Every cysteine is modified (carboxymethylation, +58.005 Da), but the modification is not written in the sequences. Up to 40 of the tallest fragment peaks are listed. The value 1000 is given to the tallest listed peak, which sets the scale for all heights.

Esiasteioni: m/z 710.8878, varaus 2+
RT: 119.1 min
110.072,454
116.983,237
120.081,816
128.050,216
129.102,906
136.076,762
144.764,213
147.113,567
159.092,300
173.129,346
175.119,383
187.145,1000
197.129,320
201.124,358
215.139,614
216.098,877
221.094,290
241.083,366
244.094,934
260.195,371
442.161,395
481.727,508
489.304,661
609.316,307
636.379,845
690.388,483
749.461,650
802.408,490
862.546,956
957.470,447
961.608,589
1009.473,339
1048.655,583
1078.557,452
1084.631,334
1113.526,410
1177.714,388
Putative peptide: NEESVLLFTQIK [near certain]
Calculated mass: 1419.7609 Da | Precursor mass error: +0.1 ppm | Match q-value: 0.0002 | Protein match: Centromere protein C (CENPC, Q03188) | Residues: 931-942 | Organism: Homo sapiens | Precursor neutral mass: 1419.761 Da
What each peak is: 147.113: y1 | 260.195: y2 | 489.304: y4 | 636.379: y5 | 749.461: y6 | 862.546: y7 | 961.608: y8 | 1048.655: y9 | 244.094: b2 | 129.102: y1-18 | 442.161: b4-18 | 216.098: a2 | 120.081: imm F

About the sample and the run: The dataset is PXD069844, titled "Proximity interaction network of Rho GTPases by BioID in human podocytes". The specimen is from Homo sapiens. Protease used: trypsin. Acquired on Orbitrap Fusion.